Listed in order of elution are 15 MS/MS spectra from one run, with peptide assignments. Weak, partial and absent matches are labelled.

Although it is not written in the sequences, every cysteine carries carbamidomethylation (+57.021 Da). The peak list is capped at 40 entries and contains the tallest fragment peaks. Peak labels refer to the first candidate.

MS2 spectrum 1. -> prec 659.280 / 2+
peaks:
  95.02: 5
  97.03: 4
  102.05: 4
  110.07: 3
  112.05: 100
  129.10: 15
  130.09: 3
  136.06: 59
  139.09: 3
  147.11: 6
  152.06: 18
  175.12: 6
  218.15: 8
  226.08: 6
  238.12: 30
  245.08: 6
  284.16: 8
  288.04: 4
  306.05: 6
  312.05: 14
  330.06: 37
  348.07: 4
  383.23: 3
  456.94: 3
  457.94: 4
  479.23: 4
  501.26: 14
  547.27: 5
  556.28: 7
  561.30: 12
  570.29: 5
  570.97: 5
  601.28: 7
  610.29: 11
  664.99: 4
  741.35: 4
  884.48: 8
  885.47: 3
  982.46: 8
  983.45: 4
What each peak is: 238.12 = b3-H3PO4 | 129.10 = y1-H2O | 501.26 = y5 | 610.29 = prec-H3PO4^2 | 982.46 = y9 | 218.15 = y2 | 884.48 = y9-H3PO4 | 147.11 = y1 | 570.29 = y6-H3PO4 | 102.05 = Imm-E | 130.09 = y1-NH3
Proposed sequence: S[+79.9663]PASVKS[+79.9663]PGEAK
ID confidence: 90%
Backbone bonds with an ion: 4 of 11

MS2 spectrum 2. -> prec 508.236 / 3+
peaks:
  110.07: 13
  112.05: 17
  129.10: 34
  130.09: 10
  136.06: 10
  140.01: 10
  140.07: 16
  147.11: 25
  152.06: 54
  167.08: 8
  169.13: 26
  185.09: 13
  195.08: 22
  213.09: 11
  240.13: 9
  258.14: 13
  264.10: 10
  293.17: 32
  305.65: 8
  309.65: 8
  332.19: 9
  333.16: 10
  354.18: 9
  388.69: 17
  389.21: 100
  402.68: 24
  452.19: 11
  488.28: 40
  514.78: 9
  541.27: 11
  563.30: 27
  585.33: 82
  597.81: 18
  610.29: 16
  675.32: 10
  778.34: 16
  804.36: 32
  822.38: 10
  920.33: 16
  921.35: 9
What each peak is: 389.21 = y4 | 585.33 = y6 | 488.28 = y5 | 129.10 = y1-H2O | 293.17 = y6^2 | 563.30 = y11^2 | 147.11 = y1 | 597.81 = y12-H3PO4^2 | 258.14 = y2-NH3 | 213.09 = b2-H2O | 541.27 = internal PTRGE | 130.09 = y1-NH3 | 514.78 = y10^2 | 332.19 = y3
Proposed sequence: ETS[+79.9663]PTRGEPVGGQK
ID confidence: 95%
Backbone bonds with an ion: 7 of 13

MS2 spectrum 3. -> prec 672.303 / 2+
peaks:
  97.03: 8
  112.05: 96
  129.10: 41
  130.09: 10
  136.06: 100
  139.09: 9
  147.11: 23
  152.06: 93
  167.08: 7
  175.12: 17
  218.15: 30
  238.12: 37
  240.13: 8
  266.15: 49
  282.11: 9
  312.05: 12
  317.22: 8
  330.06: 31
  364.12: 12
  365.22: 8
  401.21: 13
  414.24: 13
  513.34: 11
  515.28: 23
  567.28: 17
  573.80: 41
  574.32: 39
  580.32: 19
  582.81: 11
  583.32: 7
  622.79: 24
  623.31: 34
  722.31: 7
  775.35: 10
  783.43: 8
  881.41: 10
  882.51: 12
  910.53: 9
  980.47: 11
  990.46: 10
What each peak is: 266.15 = b3-H3PO4 | 129.10 = y1-H2O | 623.31 = prec-H3PO4^2 | 218.15 = y2 | 147.11 = y1 | 515.28 = y5 | 364.12 = b3 | 980.47 = y9 | 130.09 = y1-NH3 | 881.41 = y8 | 365.22 = b4-H3PO4 | 783.43 = y8-H3PO4 | 167.08 = b2-H3PO4
Proposed sequence: S[+79.9663]PVVAKS[+79.9663]PAEAK
ID confidence: 99%
Backbone bonds with an ion: 5 of 11

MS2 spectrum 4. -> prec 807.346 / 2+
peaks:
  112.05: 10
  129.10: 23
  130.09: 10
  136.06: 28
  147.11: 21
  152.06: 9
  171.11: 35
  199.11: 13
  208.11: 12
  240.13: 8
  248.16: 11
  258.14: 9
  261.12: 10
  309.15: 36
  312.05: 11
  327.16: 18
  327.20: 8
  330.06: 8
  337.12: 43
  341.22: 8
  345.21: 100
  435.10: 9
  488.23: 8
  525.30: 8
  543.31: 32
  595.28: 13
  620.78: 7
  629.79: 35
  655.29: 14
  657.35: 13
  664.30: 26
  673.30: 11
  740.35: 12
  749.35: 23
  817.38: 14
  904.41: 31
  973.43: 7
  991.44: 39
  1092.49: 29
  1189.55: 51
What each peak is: 345.21 = y3 | 1189.55 = y11 | 991.44 = y9 | 629.79 = y12-H3PO4^2 | 171.11 = b2 | 543.31 = y5 | 904.41 = y8 | 1092.49 = y10 | 129.10 = y1-H2O | 147.11 = y1 | 327.16 = b4-H3PO4 | 817.38 = y7 | 595.28 = y11^2 | 657.35 = y6 | 199.11 = internal PT | 673.30 = y13-H3PO4^2 | 248.16 = y2 | 130.09 = y1-NH3 | 258.14 = b3 | 525.30 = y5-H2O | 327.20 = y3-H2O | 240.13 = b3-H2O | 973.43 = y9-H2O
Proposed sequence: LGSS[+79.9663]PTSSCNPTPTK
ID confidence: 99%
Backbone bonds with an ion: 12 of 14

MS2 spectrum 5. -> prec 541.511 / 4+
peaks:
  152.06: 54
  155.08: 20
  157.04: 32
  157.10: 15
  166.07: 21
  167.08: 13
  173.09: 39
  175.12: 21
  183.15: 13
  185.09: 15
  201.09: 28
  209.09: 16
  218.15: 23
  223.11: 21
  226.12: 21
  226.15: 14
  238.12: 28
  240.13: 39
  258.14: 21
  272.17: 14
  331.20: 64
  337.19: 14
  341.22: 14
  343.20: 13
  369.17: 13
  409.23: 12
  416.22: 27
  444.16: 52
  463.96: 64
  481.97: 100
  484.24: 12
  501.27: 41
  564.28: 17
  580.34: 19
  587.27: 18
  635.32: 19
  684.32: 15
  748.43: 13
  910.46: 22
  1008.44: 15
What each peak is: 501.27 = y5 | 173.09 = a2 | 201.09 = b2 | 218.15 = y2 | 910.46 = y9-H3PO4 | 587.27 = b5 | 1008.44 = y9 | 684.32 = b6 | 484.24 = y5-NH3
Proposed sequence: AEEKEPLTEKPKDS[+79.9663]PGEAK
ID confidence: 90%
Backbone bonds with an ion: 6 of 18

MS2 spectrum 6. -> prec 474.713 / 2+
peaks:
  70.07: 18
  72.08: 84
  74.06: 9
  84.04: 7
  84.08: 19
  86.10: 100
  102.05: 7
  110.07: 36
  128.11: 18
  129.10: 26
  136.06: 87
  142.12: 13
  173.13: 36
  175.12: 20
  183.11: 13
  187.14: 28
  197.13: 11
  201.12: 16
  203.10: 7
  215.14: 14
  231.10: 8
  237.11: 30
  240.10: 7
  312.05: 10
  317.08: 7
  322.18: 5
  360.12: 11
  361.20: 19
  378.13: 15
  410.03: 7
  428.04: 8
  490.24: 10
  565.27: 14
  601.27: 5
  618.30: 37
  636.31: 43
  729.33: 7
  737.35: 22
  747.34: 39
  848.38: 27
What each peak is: 86.10 = Imm-L/I | 636.31 = y6-H3PO4 | 187.14 = a2 | 737.35 = y7-H3PO4 | 175.12 = y1 | 215.14 = b2 | 565.27 = y5-H3PO4 | 197.13 = b2-H2O | 74.06 = Imm-T | 322.18 = y2
Proposed sequence: ITAS[+79.9663]SSFR
ID confidence: 75%
Alternative assignments: ITASS[+79.9663]SFR 15%; ITASSS[+79.9663]FR 5%
The fragments leave the site open.

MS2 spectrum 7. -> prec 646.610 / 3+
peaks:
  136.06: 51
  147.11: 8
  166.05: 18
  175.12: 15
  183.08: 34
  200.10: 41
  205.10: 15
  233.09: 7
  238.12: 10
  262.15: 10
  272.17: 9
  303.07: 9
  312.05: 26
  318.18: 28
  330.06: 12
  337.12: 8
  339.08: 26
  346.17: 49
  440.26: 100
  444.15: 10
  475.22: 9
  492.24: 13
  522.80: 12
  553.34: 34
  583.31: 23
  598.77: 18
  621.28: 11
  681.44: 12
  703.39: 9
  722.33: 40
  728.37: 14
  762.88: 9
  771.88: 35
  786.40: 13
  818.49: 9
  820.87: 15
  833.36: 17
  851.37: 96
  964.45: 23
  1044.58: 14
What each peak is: 440.26 = y4 | 200.10 = b2 | 183.08 = b2-NH3 | 553.34 = y5 | 833.36 = b16-H3PO4^2 | 820.87 = y15-H3PO4^2 | 175.12 = y1 | 1044.58 = y9 | 681.44 = y6 | 522.80 = y9^2 | 272.17 = y2 | 818.49 = y7
Proposed sequence: AQSGTDS[+79.9663]S[+79.9663]PEHKIPAPR
ID confidence: 25%
Alternative assignments: AQS[+79.9663]GTDSS[+79.9663]PEHKIPAPR 20%; AQSGT[+79.9663]DSS[+79.9663]PEHKIPAPR 20%; AQS[+79.9663]GT[+79.9663]DSSPEHKIPAPR 15%
The fragments leave the site open.

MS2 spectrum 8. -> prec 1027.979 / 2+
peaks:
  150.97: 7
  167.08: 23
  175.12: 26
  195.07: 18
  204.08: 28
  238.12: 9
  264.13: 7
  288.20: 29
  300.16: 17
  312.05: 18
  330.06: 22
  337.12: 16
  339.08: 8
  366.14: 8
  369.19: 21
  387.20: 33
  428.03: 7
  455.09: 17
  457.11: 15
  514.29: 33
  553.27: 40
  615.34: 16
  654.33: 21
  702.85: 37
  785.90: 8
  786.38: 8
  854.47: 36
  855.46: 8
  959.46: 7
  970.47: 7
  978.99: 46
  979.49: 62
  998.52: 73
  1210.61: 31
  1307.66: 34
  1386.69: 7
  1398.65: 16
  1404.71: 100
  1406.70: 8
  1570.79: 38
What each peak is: 1404.71 = y14 | 998.52 = y10 | 979.49 = prec-H3PO4^2 iso1 | 978.99 = prec-H3PO4^2 | 553.27 = b6-H3PO4 | 1570.79 = y16-H3PO4 | 702.85 = y14^2 | 854.47 = y8 | 1307.66 = y13 | 387.20 = b4 | 514.29 = y4 | 1210.61 = y12 | 288.20 = y2 | 175.12 = y1 | 654.33 = y13^2 | 369.19 = b4-H2O | 300.16 = b3 | 615.34 = y5 | 959.46 = b10-H3PO4 | 1386.69 = y14-H2O
Proposed sequence: GNKSPS[+79.9663]PPPDGSPAATPEIR
ID confidence: 99%
Backbone bonds with an ion: 11 of 19

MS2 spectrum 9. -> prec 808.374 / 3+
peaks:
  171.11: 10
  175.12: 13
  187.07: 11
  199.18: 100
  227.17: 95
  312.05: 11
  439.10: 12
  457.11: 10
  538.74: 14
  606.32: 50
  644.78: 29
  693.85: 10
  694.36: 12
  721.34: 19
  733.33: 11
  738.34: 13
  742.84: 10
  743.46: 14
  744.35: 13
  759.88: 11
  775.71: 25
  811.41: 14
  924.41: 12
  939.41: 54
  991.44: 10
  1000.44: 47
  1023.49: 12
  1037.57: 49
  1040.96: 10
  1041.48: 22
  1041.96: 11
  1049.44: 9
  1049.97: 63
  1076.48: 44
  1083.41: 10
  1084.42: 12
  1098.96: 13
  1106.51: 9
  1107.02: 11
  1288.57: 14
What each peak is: 199.18 = a2 | 227.17 = b2 | 1049.97 = y20-H3PO4^2 | 939.41 = y9 | 606.32 = y6 | 1037.57 = b10-H3PO4 | 1000.44 = y19-H3PO4^2 | 1076.48 = y10 | 644.78 = y12^2 | 775.71 = prec-H3PO4^3 | 721.34 = y7 | 538.74 = y10^2 | 175.12 = y1 | 1098.96 = y20^2 | 694.36 = b13-H3PO4^2 iso1 | 187.07 = internal DA | 693.85 = b13-H3PO4^2 | 742.84 = b13^2 | 1049.44 = y19^2 | 1106.51 = y21-H3PO4^2
Proposed sequence: ILVSSSRPQS[+79.9663]PDHMSDASVSSR
ID confidence: 55%
Alternative assignments: ILVSS[+79.9663]SRPQSPDHMSDASVSSR 15%; ILVSSS[+79.9663]RPQSPDHMSDASVSSR 10%; ILVS[+79.9663]SSRPQSPDHMSDASVSSR 10%
The fragments leave the site open.

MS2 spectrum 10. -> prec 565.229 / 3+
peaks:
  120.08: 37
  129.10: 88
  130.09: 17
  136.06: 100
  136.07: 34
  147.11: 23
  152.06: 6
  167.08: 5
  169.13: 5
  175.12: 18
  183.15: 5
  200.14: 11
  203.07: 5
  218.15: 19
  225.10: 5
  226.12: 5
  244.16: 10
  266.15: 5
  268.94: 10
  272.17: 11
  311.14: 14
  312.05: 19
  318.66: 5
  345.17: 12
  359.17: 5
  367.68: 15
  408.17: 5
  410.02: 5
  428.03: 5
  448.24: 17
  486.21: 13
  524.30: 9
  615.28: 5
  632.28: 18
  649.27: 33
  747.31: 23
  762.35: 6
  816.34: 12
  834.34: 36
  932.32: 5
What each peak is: 129.10 = y1-H2O | 120.08 = Imm-F | 834.34 = y8-H3PO4 | 136.07 = Imm-Y | 649.27 = b5 | 747.31 = y7-H3PO4 | 147.11 = y1 | 218.15 = y2 | 632.28 = y6-H3PO4 | 130.09 = y1-NH3 | 448.24 = y4 | 486.21 = b4 | 200.14 = y2-H2O | 762.35 = b6 | 203.07 = internal SD | 932.32 = y8 | 225.10 = internal SH
Proposed sequence: FSHNYLSDS[+79.9663]DTEAK
ID confidence: 95%
Backbone bonds with an ion: 6 of 13

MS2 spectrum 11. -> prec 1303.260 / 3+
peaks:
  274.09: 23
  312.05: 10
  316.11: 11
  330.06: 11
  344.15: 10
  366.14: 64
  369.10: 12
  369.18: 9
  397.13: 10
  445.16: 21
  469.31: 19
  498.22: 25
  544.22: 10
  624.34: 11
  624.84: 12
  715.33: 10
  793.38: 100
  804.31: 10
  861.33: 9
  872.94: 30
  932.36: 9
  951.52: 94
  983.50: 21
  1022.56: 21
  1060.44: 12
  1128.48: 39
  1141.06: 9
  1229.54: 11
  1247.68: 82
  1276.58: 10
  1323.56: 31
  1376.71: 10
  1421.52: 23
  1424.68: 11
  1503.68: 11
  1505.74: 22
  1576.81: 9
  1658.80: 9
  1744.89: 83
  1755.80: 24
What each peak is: 951.52 = y9 | 1744.89 = y17 | 1247.68 = y12 | 872.94 = y17^2 | 498.22 = internal PAAEE | 1505.74 = y14 | 1022.56 = y10 | 445.16 = b4 | 469.31 = y4 | 1060.44 = b10 | 624.84 = y12^2 iso1 | 624.34 = y12^2 | 316.11 = b3 | 1424.68 = y30^2 | 544.22 = b5 | 1376.71 = y13 | 344.15 = internal DEV | 804.31 = b7 | 861.33 = b8 | 369.18 = internal PAAE | 932.36 = b9 | 1576.81 = y15
Proposed sequence: AEDEVMEGAQGGEDAATGDSATAPAAEEPQAPAENAPKPK
ID confidence: 90%
Backbone bonds with an ion: 15 of 39

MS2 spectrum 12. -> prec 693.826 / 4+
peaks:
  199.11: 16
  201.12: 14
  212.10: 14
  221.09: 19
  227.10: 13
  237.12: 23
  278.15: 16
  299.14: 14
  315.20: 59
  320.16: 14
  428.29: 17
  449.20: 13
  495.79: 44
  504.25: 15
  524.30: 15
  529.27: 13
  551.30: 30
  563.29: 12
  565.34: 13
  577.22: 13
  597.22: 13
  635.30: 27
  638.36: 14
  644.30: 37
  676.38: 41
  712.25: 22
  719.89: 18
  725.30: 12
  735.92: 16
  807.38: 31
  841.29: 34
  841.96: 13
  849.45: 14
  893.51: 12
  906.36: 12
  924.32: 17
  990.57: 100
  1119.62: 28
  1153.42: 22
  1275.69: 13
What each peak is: 990.57 = y9 | 315.20 = y3 | 495.79 = y9^2 | 676.38 = y6-NH3 | 841.29 = b7 | 551.30 = y10-H2O^2 | 1119.62 = y10 | 712.25 = b6 | 221.09 = internal YG | 719.89 = y13^2 | 428.29 = y4 | 199.11 = internal EP-CO | 320.16 = internal YGV | 638.36 = y12^2 | 201.12 = y2-NH3 | 449.20 = internal YGVE | 577.22 = b10-H2O^2 | 227.10 = internal EP | 1275.69 = y12 | 565.34 = y5 | 597.22 = b5
Proposed sequence: KT[+79.9663]TDADETQTYYGVEPSLQHLPAK
ID confidence: 50%
Alternative assignments: KTT[+79.9663]DADETQTYYGVEPSLQHLPAK 40%
The fragments leave the site open.

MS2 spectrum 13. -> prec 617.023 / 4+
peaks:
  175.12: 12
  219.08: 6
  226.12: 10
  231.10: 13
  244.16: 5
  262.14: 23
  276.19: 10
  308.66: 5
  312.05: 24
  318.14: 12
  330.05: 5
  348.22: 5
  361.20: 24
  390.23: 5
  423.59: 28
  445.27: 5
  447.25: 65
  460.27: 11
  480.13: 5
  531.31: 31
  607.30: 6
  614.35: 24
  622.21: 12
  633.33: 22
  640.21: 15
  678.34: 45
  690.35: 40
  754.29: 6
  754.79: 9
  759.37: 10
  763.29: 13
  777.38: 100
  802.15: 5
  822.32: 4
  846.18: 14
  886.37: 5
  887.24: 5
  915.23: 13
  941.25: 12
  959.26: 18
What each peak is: 678.34 = y6 | 531.31 = y5 | 614.35 = y6-CH4SO | 361.20 = y3 | 262.14 = y2 | 640.21 = b5 | 763.29 = b13^2 | 231.10 = a2 | 318.14 = internal VM[+15.9949]A | 622.21 = b5-H2O | 460.27 = y4 | 754.79 = b13-H2O^2 iso1 | 754.29 = b13-H2O^2
Proposed sequence: EEDHEPDKTEAEDYVM[+15.9949]AVVDK
ID confidence: 90%
Backbone bonds with an ion: 7 of 20

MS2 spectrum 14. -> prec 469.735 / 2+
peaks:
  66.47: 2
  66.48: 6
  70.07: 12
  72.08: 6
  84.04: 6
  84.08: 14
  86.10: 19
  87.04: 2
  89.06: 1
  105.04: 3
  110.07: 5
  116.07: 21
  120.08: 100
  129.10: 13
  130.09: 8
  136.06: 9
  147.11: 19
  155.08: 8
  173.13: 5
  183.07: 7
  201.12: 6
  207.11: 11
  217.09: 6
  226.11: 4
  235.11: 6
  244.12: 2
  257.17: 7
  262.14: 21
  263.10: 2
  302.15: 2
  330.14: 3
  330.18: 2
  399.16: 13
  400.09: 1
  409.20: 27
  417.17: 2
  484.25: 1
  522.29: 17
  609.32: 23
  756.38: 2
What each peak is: 120.08 = Imm-F | 609.32 = y5 | 147.11 = y1 | 86.10 = Imm-L/I | 84.08 = Imm-K-NH3 | 129.10 = y1-H2O | 155.08 = a2 | 130.09 = y1-NH3 | 183.07 = b2 | 84.04 = a1 | 330.14 = b3 | 756.38 = y6 | 302.15 = a3
Proposed sequence: [-17.0265]-QAFEYGIK
ID confidence: 90%
Backbone bonds with an ion: 3 of 7

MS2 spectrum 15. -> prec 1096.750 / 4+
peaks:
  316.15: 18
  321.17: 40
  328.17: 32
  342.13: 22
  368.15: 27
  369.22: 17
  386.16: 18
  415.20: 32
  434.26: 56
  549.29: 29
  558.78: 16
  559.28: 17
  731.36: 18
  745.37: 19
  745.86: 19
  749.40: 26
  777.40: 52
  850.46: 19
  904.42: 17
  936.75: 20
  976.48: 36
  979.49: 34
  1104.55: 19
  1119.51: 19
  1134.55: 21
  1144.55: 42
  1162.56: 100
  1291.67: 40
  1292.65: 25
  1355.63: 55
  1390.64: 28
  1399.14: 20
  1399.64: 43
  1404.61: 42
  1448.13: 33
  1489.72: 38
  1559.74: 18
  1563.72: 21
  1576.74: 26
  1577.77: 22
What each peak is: 1162.56 = b9 | 434.26 = y4 | 1355.63 = y25-H3PO4^2 | 777.40 = internal PHKDLW | 1399.64 = b24^2 iso1 | 1404.61 = y25^2 | 1144.55 = b9-H2O | 321.17 = y3 | 1291.67 = y12 | 1489.72 = b12 | 976.48 = b8 | 979.49 = y9 | 1448.13 = y26^2 | 328.17 = internal PMV | 415.20 = internal DLW | 549.29 = y5 | 1390.64 = b11 | 368.15 = b3-H2O | 1576.74 = b13 | 749.40 = y7 | 342.13 = internal PED | 1134.55 = y21-H3PO4^2 | 936.75 = y25^3 | 1399.14 = b24^2 | 745.37 = b12^2 | 1119.51 = y20^2 | 850.46 = y8 | 316.15 = internal SLD | 386.16 = b3 | 1559.74 = b13-NH3
Proposed sequence: EQQPHKDLWPMVSPEDTQSLSFSEES[+79.9663]PSKETSLDISSK
ID confidence: 35%
Alternative assignments: EQQPHKDLWPMVSPEDTQSLS[+79.9663]FSEESPSKETSLDISSK 20%; EQQPHKDLWPMVSPEDTQSLSFS[+79.9663]EESPSKETSLDISSK 15%; EQQPHKDLWPMVSPEDTQS[+79.9663]LSFSEESPSKETSLDISSK 15%
The fragments leave the site open.

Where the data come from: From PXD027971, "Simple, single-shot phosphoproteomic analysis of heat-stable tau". The study's record names Macaca mulatta and Rattus norvegicus. Protein digestion was performed with trypsin. Source instrument: Q Exactive.